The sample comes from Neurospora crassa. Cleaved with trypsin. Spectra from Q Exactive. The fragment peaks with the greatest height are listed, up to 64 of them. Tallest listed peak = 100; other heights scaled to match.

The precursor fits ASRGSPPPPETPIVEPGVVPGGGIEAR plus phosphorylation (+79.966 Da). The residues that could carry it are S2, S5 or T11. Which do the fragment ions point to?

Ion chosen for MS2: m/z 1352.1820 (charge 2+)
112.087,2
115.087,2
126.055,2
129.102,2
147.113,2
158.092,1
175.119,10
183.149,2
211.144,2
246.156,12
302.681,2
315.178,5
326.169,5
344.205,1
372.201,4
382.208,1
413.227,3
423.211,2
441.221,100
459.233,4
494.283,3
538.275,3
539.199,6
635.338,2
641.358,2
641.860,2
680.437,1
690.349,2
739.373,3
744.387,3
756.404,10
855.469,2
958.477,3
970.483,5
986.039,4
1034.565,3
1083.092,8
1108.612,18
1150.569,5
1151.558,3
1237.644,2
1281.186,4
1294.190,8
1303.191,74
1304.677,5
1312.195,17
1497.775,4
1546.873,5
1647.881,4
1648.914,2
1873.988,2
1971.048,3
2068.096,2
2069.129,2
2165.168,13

Supporting ion data: b3 at 315.178 and b4 at 372.201. Fit: S5, not S2. S5 accounts for b5 at 539.199, y22(2+) at 1083.092 and y22 at 2165.168, which T11 cannot do. Assigned site S5: ASRGS[Phospho]PPPPETPIVEPGVVPGGGIEAR.

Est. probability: 98%
Matched peaks: 112.09 imm R-NH3, 158.09 y1-NH3, 175.12 y1, 183.15 int PI-CO, 211.14 int PI, 246.16 y2, 315.18 b3, 326.17 int VEP, 344.21 a4, 372.20 b4, 382.21 int PGGGI, 441.22 b5-H3PO4, 538.28 b6-H3PO4, 539.20 b5, 635.34 b7-H3PO4, 739.37 y8-NH3, 756.40 y8, 855.47 y9, 958.48 b10-H3PO4, 986.04 y20(2+), 1034.57 y21(2+), 1083.09 y22(2+), 1108.61 y12, 1237.64 y13, 1303.19 parent-H3PO4(2+), 1497.78 b15-H3PO4, 1546.87 y16, 1647.88 y17, 1873.99 y19, 1971.05 y20, 2068.10 y21, 2165.17 y22